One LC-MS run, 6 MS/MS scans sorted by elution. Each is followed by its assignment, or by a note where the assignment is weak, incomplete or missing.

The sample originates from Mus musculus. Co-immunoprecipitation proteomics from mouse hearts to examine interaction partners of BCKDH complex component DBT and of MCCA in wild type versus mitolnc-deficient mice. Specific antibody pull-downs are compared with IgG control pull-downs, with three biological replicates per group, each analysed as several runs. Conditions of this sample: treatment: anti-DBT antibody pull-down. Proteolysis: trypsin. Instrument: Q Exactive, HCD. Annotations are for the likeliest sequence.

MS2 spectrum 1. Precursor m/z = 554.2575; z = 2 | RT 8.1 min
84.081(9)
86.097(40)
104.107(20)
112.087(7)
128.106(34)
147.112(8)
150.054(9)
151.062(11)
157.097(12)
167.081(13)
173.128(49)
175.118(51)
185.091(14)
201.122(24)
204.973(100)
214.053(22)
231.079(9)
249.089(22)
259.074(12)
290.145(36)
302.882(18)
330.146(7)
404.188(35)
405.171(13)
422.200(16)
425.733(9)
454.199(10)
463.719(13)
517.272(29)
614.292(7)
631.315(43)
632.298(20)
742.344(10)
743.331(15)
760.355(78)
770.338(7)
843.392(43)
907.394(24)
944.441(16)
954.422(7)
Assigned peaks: 175.118 -> y1, 290.145 -> y2, 404.188 -> y3, 517.272 -> y4, 631.315 -> y5, 760.355 -> y6, 907.394 -> y7, 454.199 -> y7++, 201.122 -> b2, 614.292 -> y5-NH3, 742.344 -> y6-H2O, 743.331 -> y6-NH3, 843.392 -> y7-CH4SO, 422.200 -> y7-CH4SO++, 944.441 -> y8-CH4SO, 330.146 -> b3-H2O, 173.128 -> a2, 231.079 -> int. TM(+15.99)-H2O, 249.089 -> int. TM(+15.99), 86.097 -> imm. L/I, 112.087 -> imm. R-NH3
Suggested sequence: VTM(+15.99)Q(+0.98)NLNDR
Posterior probability: 0.60
Lower-ranked matches: VTM(+15.99)QN(+0.98)LNDR, probability 0.35; VTM(+15.99)QNLN(+0.98)DR, probability 0.05
Too few site-determining ions to place the modification firmly.
Neutral mass: 1106.500 Da

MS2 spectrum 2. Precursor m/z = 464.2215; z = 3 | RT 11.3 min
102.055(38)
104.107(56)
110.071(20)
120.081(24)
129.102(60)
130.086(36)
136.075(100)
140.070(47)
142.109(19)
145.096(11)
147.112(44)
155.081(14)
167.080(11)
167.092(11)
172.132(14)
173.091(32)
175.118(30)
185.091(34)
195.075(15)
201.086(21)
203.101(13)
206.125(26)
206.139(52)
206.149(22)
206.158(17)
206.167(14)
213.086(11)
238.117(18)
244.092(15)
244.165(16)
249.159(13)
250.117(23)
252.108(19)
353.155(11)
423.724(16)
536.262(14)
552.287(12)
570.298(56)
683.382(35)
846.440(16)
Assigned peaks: 147.112 -> y1, 570.298 -> y5, 683.382 -> y6, 846.440 -> y7, 423.724 -> y7++, 129.102 -> y1-H2O, 130.086 -> y1-NH3, 552.287 -> y5-H2O, 536.262 -> y9-H2O++, 213.086 -> b2-H2O, 102.055 -> a1, 203.101 -> a2, 353.155 -> int. GH(+57.02)T, 110.071 -> imm. H, 136.075 -> imm. Y
Suggested sequence: ETAENYLGH(+57.02)TAK
Posterior probability: 0.35
Lower-ranked matches: none of these, probability 0.65
Neutral mass: 1389.643 Da

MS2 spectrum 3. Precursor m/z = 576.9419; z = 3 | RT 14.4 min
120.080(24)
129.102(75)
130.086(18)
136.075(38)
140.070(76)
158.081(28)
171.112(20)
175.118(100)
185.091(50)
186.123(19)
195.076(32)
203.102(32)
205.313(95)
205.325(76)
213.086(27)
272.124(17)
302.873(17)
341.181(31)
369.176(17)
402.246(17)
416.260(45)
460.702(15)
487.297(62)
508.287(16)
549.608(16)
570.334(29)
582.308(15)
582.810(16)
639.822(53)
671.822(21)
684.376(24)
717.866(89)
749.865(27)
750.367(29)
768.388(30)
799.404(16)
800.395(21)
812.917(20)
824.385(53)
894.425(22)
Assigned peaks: 175.118 -> y1, 416.260 -> y3, 487.297 -> y4, 671.822 -> y11++, 749.865 -> y13++, 800.395 -> y14++, 570.334 -> y5-CH4SO, 684.376 -> y6-CH4SO, 639.822 -> y11-CH4SO++, 717.866 -> y13-CH4SO++, 768.388 -> y14-CH4SO++, 213.086 -> b2-H2O, 369.176 -> b4-H2O, 203.102 -> a2, 272.124 -> int. GVD, 750.367 -> y13++ isotope
Suggested sequence: ETGVDLTKDNM(+15.99)ALQR + a sodium ion in place of a proton (+21.982 Da) (site open)
Posterior probability: 0.40
Lower-ranked matches: none of these, probability 0.60
Neutral mass: 1727.804 Da

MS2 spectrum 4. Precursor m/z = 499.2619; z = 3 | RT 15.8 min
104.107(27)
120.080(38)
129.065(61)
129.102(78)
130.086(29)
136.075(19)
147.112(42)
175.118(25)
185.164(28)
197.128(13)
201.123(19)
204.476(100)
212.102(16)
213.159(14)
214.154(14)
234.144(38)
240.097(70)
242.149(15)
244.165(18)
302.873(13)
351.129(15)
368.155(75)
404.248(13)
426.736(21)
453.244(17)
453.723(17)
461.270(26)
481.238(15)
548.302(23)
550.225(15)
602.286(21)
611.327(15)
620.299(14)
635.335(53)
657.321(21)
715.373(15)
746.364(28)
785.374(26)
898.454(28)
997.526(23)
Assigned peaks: nothing assigned
Suggested sequence: none found
Neutral mass: 1494.764 Da

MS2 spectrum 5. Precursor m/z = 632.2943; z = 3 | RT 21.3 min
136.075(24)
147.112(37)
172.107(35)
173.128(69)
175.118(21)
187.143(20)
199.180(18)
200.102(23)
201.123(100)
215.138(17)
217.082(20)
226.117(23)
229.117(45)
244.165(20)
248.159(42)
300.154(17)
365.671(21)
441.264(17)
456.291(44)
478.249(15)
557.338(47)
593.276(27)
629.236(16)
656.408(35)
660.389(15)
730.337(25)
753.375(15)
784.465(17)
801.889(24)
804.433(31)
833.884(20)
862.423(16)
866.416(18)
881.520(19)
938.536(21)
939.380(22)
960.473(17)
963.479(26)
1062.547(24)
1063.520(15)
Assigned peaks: 147.112 -> y1, 248.159 -> y2, 478.249 -> y4, 593.276 -> y5, 730.337 -> y6, 365.671 -> y6++, 833.884 -> y15++, 229.117 -> b2, 300.154 -> b3, 939.380 -> b9, 801.889 -> y15-CH4SO++, 201.123 -> a2
Suggested sequence: VEAVNM(+15.99)AEGIIHDTETK, carrying a sodium ion in place of a proton (+21.982 Da) at an undetermined site
Posterior probability: 0.90
Neutral mass: 1893.861 Da

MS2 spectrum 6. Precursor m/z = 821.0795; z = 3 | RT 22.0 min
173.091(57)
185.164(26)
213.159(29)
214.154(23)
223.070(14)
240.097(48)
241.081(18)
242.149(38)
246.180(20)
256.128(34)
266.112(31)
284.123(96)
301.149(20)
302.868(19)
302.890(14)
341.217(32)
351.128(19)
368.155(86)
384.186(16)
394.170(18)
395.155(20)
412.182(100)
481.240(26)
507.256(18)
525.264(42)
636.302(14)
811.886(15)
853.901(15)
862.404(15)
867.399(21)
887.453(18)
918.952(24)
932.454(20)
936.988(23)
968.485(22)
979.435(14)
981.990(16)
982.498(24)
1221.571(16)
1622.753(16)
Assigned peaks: nothing assigned
Suggested sequence: no reliable match
Neutral mass: 2460.217 Da